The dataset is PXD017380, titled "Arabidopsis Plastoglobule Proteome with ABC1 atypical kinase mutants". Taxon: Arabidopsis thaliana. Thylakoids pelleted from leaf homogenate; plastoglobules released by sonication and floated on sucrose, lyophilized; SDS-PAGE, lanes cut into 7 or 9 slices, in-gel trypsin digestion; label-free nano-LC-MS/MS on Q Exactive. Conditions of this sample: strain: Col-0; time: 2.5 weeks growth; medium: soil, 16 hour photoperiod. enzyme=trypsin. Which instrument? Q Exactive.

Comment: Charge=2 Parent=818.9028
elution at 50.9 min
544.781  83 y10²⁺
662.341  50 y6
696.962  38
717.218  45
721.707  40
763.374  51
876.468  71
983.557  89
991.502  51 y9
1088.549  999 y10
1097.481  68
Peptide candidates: {"SSM(+15.99)ARPESLTDALSR": "about even, 60%"}
Measured neutral mass: 1635.791 Da